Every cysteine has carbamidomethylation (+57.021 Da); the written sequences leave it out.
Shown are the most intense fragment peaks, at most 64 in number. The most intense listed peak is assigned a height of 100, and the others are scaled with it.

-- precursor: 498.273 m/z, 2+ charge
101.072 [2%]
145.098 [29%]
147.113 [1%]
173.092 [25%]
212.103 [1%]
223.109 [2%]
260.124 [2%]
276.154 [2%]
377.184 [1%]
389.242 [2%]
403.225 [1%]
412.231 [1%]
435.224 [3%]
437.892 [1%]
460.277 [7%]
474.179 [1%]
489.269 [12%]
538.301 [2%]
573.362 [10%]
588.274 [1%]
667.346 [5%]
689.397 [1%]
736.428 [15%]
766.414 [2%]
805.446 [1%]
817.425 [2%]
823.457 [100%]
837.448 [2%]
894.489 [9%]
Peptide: TASYLAIEK
Certainty: 0.99
Runners-up: none found
Mods: none
Calculated mass: 994.5335 Da
Explained intensity: 90%
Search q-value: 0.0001
Order taken from the database: none
Matched peaks:
145.098  a2
147.113  y1
173.092  b2
260.124  b3
276.154  y2
389.242  y3
403.225  y7-H2O²⁺
412.231  y7²⁺
435.224  internal ASYL
460.277  y4
489.269  prec-H2O²⁺
573.362  y5
736.428  y6
805.446  y7-H2O
823.457  y7
894.489  y8

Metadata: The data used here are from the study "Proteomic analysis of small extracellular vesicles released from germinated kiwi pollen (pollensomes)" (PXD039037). Organism: Actinidia chinensis. Extracellular vesicles (pollensomes) were isolated from the medium of kiwi pollen germinated in vitro and profiled by proteomics. The aim was to characterise the vesicle proteome and its markers such as ALIX homolog. EVs pelleted by ultracentrifugation (100000 g) from germination medium, lysed in RIPA, S-trap trypsin digestion, RP-HPLC (C18 microflow) on TripleTOF 6600+, data-dependent acquisition (Top 30). Protease used: trypsin. The measurements were made on TripleTOF 6600.